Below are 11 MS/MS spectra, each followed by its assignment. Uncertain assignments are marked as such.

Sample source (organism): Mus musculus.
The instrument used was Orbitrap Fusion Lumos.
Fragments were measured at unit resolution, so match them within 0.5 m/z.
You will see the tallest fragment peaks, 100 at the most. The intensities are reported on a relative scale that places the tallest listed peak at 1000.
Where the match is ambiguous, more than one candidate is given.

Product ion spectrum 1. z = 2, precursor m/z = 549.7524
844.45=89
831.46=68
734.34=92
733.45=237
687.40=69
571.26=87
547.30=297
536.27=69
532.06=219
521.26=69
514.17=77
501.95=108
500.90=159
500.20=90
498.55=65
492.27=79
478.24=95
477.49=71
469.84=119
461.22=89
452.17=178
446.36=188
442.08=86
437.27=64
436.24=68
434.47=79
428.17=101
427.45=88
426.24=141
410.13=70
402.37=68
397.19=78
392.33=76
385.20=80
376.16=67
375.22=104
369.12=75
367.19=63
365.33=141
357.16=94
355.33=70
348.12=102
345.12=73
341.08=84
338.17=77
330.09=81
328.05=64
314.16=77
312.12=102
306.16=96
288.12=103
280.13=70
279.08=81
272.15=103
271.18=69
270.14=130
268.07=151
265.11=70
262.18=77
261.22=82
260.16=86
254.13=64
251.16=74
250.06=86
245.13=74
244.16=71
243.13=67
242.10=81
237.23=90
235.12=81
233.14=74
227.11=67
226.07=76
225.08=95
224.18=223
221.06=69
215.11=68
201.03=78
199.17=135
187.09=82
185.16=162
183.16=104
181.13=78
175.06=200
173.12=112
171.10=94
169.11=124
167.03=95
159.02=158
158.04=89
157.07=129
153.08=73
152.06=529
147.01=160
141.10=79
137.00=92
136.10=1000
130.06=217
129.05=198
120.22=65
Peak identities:
* 157.07 = y1-H2O
* 159.02 = immonium W
* 167.03 = b2-H3PO4
* 175.06 = y1
* 237.23 = a2
* 244.16 = y2-H2O
* 245.13 = y2-NH3
* 265.11 = b2
* 268.07 = b3-H3PO4
* 338.17 = a3
* 348.12 = b3-H2O
* 375.22 = y3
* 446.36 = y4
* 500.90 = p-H3PO4^2
* 547.30 = y5
* 733.45 = y6
* 734.34 = y6 M+1
Assignment: S(ph)PTWTALSR, more likely than not / SPT(ph)WTALSR, less likely

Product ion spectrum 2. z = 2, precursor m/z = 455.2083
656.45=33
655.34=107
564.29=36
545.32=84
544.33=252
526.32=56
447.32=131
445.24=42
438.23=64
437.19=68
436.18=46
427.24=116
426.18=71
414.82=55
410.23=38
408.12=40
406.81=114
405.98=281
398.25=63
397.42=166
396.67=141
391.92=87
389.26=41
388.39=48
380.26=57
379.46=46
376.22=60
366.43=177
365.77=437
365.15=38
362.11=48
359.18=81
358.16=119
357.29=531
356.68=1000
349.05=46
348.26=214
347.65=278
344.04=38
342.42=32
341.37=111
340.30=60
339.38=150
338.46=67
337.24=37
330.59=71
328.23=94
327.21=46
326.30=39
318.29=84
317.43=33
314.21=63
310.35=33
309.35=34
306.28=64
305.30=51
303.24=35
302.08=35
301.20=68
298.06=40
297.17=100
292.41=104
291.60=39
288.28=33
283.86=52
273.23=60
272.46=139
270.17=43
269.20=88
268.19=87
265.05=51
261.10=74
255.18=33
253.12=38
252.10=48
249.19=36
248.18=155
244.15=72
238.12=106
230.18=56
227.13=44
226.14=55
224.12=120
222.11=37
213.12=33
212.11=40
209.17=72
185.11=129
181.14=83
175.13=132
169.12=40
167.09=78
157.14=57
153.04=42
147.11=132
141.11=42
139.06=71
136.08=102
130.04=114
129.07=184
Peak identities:
* 129.07 = y1-H2O
* 147.11 = y1
* 167.09 = b2-H3PO4
* 224.12 = y4^2
* 230.18 = y2-H2O
* 248.18 = y2
* 265.05 = b2
* 268.19 = b3-H3PO4
* 365.15 = b4-H3PO4
* 376.22 = y3
* 436.18 = b5-H3PO4
* 447.32 = y4
* 526.32 = y5-H2O
* 544.33 = y5
* 545.32 = y5 M+1
* 564.29 = b6-H3PO4
Assignment: S(ph)PTPAQTK, more likely than not / SPT(ph)PAQTK, less likely

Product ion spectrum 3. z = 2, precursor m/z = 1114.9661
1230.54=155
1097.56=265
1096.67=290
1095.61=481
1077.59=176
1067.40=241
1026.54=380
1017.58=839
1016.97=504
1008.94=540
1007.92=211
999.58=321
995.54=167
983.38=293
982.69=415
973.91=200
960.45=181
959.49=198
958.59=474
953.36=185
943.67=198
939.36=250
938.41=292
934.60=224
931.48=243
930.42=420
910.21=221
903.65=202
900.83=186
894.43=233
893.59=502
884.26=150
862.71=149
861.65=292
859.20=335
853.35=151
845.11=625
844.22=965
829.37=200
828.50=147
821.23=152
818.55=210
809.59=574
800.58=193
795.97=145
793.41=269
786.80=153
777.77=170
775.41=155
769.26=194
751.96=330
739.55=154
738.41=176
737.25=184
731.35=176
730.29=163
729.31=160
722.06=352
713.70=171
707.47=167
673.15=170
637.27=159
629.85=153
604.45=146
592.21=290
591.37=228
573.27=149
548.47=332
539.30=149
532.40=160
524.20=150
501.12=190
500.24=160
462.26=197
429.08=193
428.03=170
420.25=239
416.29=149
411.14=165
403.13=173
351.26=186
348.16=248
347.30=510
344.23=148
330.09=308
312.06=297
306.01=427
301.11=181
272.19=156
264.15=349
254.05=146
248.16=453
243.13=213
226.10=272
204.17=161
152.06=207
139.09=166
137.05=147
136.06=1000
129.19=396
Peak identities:
* 129.19 = y1-H2O
* 136.06 = immonium Y
* 248.16 = y2
* 264.15 = b3-H3PO4
* 344.23 = b3-H2O
* 347.30 = y3
* 420.25 = b4-H3PO4
* 462.26 = y4
* 500.24 = b4-H2O
* 501.12 = b4-NH3
* 548.47 = b11-H3PO4^2
* 573.27 = y5-H2O
* 591.37 = y5
* 604.45 = b6-H3PO4
* 775.41 = y7-H3PO4
* 938.41 = y8-H3PO4
* 958.59 = b10-H3PO4
* 959.49 = b10-H3PO4 M+1
* 1095.61 = b11-H3PO4
* 1096.67 = b11-H3PO4 M+1
Assignment: S(ph)PPRPSPGSLHYS(ph)DEDVTK, highly likely

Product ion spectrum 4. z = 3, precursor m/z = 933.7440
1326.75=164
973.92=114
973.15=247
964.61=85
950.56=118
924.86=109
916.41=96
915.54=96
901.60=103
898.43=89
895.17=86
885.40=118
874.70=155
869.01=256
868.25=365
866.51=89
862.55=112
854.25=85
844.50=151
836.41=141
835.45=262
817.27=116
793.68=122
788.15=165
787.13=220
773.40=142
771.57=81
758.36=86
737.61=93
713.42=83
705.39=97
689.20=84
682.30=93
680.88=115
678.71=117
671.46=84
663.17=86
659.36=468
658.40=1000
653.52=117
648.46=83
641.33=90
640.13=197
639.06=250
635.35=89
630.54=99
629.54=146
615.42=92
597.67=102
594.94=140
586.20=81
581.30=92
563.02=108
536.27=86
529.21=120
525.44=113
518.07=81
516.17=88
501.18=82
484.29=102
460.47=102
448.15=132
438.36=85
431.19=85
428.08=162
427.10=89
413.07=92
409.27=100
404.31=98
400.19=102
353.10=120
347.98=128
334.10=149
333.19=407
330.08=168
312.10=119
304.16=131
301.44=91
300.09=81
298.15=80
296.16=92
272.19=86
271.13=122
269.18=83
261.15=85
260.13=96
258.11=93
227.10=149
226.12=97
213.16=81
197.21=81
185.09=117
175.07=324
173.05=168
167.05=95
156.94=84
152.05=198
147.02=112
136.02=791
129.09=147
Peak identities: none
Assignment: unknown

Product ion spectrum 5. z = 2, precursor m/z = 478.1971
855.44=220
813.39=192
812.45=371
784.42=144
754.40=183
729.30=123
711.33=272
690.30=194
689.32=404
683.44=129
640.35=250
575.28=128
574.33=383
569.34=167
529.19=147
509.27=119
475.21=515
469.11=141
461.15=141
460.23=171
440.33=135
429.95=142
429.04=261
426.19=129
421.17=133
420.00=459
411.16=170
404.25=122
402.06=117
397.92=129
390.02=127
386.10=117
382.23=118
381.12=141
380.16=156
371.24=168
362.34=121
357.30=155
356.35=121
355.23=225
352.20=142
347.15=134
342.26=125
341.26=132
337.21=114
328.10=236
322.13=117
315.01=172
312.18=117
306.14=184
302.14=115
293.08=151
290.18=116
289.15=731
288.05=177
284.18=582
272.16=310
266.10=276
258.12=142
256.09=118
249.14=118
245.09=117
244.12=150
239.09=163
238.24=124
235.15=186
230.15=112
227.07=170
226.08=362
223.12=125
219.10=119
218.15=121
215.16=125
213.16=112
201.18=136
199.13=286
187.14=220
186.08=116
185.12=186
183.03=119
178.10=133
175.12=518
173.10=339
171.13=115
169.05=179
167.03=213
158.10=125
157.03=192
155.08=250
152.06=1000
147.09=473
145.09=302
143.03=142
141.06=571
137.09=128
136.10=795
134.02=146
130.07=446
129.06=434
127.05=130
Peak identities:
* 169.05 = b2-H3PO4
* 175.12 = y1
* 239.09 = a2
* 249.14 = b2-H2O
* 284.18 = b3-H3PO4
* 289.15 = y2
* 404.25 = y3
* 469.11 = p-H2O^2
* 475.21 = y4
* 569.34 = b6-H3PO4
* 574.33 = y5
* 575.28 = y5 M+1
* 689.32 = y6
* 690.30 = y6 M+1
Assignment: S(ph)VDVADNR, almost certain

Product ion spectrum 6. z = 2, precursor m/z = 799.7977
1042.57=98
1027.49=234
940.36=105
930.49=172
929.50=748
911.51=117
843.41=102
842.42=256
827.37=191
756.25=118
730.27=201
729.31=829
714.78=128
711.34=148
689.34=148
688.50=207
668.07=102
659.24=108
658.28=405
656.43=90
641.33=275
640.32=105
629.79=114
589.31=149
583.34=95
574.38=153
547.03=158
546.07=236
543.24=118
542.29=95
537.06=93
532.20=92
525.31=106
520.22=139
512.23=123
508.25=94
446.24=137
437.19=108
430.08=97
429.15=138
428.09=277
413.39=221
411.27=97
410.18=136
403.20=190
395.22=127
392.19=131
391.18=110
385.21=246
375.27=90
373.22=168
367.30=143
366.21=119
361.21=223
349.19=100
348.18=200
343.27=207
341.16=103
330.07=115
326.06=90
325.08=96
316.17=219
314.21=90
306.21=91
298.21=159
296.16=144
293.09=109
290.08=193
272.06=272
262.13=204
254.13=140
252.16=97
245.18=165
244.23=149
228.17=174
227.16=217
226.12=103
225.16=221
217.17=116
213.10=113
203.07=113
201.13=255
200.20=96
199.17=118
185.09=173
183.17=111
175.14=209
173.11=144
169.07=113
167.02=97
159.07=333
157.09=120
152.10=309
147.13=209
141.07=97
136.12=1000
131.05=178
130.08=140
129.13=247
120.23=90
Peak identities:
* 129.13 = y1-H2O
* 131.05 = a2
* 141.07 = b2-H2O
* 147.13 = y1
* 159.07 = b2
* 262.13 = y2
* 361.21 = b4
* 391.18 = y3
* 446.24 = a5
* 520.22 = y4
* 543.24 = b6-H2O
* 589.31 = y5-H3PO4
* 756.25 = y6-H3PO4
* 827.37 = y7-H3PO4
* 940.36 = y8-H3PO4
* 1027.49 = y9-H3PO4
Assignment: ASSDLSIAS(ph)S(ph)EEDK, about even / ASSDLS(ph)IASS(ph)EEDK, less likely / ASSDLS(ph)IAS(ph)SEEDK, less likely

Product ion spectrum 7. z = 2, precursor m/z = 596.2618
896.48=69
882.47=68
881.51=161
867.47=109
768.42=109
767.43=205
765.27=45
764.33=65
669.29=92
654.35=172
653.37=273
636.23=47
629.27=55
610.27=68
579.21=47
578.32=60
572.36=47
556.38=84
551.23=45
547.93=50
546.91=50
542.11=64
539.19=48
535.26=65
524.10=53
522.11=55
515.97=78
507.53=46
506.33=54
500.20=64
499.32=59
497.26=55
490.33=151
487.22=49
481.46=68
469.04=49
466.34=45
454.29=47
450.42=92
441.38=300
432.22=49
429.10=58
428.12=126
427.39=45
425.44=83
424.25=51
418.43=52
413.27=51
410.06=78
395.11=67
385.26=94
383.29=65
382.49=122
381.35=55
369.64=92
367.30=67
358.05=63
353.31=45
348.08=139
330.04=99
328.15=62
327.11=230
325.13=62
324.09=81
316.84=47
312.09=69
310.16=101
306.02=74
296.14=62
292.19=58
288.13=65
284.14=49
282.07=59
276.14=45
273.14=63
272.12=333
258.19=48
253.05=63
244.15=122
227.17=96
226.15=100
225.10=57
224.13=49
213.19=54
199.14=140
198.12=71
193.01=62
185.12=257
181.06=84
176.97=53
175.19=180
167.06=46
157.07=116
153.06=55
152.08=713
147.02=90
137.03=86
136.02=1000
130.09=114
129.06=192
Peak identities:
* 157.07 = y1-H2O
* 175.19 = y1
* 198.12 = b2-H3PO4
* 272.12 = y2
* 296.14 = b2
* 327.11 = b3-H3PO4
* 367.30 = y3-H2O
* 385.26 = y3
* 441.38 = b4-H3PO4
* 499.32 = y4
* 522.11 = b4-NH3
* 539.19 = b4
* 556.38 = y5
* 636.23 = b5
* 653.37 = y6
* 767.43 = y7
* 768.42 = y7 M+1
* 896.48 = y8
Assignment: S(ph)QENPGNLPR, almost certain

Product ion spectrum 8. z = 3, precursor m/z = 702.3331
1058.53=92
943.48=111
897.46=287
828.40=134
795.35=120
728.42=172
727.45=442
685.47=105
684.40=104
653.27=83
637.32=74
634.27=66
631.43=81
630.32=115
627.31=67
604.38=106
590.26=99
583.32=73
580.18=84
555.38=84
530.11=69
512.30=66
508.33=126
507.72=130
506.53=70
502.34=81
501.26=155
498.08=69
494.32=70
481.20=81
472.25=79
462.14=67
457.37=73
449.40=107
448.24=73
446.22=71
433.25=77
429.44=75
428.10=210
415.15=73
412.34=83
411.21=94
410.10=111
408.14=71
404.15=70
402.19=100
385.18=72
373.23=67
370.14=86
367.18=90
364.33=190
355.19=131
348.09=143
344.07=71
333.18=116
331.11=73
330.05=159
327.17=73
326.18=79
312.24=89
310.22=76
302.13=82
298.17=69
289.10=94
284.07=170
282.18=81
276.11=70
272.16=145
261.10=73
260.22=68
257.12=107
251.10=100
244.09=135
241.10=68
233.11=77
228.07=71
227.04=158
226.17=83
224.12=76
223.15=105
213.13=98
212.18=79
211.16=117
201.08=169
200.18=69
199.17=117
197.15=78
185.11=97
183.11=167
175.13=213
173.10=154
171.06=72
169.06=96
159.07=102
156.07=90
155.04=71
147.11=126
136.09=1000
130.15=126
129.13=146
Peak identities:
* 173.10 = a2
* 175.13 = y1
* 183.11 = b2-H2O
* 201.08 = b2
* 272.16 = y2-NH3
* 289.10 = y2
* 302.13 = b3
* 355.19 = b4-H2O
* 364.33 = y6^2
* 373.23 = b4
* 385.18 = y3-NH3
* 402.19 = y3
* 472.25 = y8^2
* 501.26 = y4
* 583.32 = b6
* 590.26 = b12-H3PO4^2
* 630.32 = y5
* 727.45 = y6
* 728.42 = y6 M+1
* 828.40 = y7
* 943.48 = y8
* 1058.53 = y9
Assignment: AETAPLPTS(ph)VDDTPEVLNR, about even / AETAPLPT(ph)SVDDTPEVLNR, about even

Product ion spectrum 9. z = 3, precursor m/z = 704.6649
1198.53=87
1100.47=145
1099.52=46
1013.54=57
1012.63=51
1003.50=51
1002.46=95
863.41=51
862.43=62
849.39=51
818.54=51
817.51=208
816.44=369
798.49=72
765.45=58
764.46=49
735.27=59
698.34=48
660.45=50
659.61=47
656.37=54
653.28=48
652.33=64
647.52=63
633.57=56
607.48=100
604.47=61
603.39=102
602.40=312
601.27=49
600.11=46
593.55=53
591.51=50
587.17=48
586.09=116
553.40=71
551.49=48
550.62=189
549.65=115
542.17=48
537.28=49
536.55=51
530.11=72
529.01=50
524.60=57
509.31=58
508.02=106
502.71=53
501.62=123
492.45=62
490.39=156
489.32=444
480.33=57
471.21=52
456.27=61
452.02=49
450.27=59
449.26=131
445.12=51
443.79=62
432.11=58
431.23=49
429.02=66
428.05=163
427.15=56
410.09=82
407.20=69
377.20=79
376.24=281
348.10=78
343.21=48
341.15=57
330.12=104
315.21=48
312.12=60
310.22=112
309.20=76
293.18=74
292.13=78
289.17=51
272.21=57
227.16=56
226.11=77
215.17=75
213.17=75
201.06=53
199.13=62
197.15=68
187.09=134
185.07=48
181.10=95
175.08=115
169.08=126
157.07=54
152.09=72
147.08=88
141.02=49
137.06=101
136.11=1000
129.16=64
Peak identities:
* 141.02 = b2-H3PO4
* 175.08 = y1
* 272.21 = y2-NH3
* 289.17 = y2
* 376.24 = y3
* 377.20 = y3 M+1
* 489.32 = y4
* 490.39 = y4 M+1
* 501.62 = b9-H3PO4^2
* 602.40 = y5
* 603.39 = y5 M+1
* 656.37 = b12-H3PO4^2
* 798.49 = y7-H2O
* 816.44 = y7
* 817.51 = y7 M+1
* 1002.46 = b9-H3PO4
* 1003.50 = b9-H3PO4 M+1
* 1012.63 = y9
* 1099.52 = b10-H3PO4
* 1100.47 = b9
* 1198.53 = b11-H3PO4
Assignment: GT(ph)PQT(ph)PKDDPVLTLLSNR, almost certain

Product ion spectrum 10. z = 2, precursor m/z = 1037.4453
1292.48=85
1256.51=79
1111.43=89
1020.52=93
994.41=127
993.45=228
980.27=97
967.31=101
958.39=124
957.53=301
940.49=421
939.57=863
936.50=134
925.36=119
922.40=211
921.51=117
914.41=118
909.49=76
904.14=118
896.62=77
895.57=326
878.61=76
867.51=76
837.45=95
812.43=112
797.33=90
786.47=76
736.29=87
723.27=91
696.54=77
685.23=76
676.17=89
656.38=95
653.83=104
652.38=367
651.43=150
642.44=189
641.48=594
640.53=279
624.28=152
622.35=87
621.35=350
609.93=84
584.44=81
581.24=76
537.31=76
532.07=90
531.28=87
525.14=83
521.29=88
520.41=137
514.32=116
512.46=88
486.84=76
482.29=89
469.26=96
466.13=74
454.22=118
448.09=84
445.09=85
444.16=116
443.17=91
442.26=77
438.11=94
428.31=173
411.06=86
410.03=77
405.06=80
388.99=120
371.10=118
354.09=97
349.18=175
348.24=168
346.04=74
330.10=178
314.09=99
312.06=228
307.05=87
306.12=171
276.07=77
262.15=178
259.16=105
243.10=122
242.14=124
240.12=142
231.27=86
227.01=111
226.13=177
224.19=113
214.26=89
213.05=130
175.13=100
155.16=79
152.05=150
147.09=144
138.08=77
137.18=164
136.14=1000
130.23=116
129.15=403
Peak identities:
* 129.15 = y1-H2O
* 147.09 = y1
* 224.19 = b2-H2O
* 242.14 = b2
* 262.15 = y2
* 349.18 = y3
* 354.09 = b3-NH3
* 371.10 = b3
* 482.29 = b4-H2O
* 520.41 = y5
* 621.35 = y6
* 622.35 = y6 M+1
* 656.38 = a6
* 736.29 = y7
* 936.50 = y9
* 993.45 = y10
* 994.41 = y10 M+1
* 1292.48 = y13-H3PO4
Assignment: KLEEALS(ph)TEGAEDTGNSDK, about even / KLEEALST(ph)EGAEDTGNSDK, less likely

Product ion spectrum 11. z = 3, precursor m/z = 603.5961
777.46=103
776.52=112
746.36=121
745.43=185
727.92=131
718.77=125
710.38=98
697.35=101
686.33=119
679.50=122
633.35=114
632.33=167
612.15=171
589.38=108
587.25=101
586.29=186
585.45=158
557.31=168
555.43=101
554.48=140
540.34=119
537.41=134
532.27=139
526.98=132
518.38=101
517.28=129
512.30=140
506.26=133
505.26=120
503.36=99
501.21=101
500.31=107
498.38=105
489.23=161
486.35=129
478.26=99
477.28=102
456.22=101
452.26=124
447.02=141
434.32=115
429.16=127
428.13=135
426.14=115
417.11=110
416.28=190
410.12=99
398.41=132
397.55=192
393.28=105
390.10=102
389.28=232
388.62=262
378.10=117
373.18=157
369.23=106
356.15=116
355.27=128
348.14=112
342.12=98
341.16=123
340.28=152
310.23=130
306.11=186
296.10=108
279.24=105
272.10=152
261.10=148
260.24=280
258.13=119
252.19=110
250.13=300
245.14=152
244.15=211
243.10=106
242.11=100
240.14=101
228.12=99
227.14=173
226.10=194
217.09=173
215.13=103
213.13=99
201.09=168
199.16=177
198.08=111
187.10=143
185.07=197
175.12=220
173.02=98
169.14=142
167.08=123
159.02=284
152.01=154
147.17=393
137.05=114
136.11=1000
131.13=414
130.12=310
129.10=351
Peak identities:
* 129.10 = y1-H2O
* 131.13 = a2
* 147.17 = y1
* 159.02 = b2
* 260.24 = y2
* 389.28 = y3
* 517.28 = y4
* 589.38 = b10^2
* 632.33 = y5
* 745.43 = y6
Assignment: SAS(ph)QSS(ph)LDKLDQELK, about even / SAS(ph)QS(ph)SLDKLDQELK, less likely / SASQS(ph)S(ph)LDKLDQELK, less likely